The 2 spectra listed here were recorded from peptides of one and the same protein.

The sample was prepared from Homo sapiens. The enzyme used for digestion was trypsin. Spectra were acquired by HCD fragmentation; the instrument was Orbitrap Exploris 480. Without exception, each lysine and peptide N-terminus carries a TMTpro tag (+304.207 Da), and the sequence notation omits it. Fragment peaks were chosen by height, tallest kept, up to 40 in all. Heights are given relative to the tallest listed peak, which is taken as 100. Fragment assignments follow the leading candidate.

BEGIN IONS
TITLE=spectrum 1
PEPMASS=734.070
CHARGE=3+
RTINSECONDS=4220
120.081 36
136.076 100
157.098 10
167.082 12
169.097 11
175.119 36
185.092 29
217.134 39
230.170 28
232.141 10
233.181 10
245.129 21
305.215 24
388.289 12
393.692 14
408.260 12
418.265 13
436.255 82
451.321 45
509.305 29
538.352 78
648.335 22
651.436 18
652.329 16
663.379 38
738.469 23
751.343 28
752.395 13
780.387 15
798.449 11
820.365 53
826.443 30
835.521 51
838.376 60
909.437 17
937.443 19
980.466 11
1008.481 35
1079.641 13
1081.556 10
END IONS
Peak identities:
b1 436.255
y2 538.352
b5 838.376
b5-H2O 820.365
y5 835.521
y1 451.321
int(PF-CO) 217.134
imm F 120.081
b7 1008.481
int(PS) 185.092
b4 751.343
whole tag 305.215
y4 738.469
b3 648.335
int(PF) 245.129
b6 937.443
y3 651.436
y7 1079.641
y5++ 418.265
a1 408.260
int(PS-H2O) 167.082
int(PS-CO) 157.098
Match: MPDCSVALPFPSISK
Assignment confidence: 99%

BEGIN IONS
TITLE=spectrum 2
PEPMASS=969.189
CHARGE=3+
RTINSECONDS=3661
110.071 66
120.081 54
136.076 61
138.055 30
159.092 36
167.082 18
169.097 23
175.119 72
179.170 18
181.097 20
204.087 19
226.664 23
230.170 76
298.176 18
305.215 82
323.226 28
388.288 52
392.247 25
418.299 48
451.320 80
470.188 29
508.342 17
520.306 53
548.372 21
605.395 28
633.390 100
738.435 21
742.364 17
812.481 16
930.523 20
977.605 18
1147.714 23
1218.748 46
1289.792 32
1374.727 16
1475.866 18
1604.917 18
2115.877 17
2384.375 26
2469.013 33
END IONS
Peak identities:
b3 633.390
whole tag 305.215
y1 175.119
b2 520.306
y8 1218.748
imm W 159.092
y9 1289.792
int(PAEGD) 470.188
a3 605.395
b1 392.247
y7 1147.714
y10++ 738.435
b6 930.523
y11 1604.917
y5 977.605
y10 1475.866
Match: SQLPAEGDAGAEWAAAVLKQER
Assignment confidence: 99%

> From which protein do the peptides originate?
Mediator of DNA damage checkpoint protein 1 (MDC1, Q14676).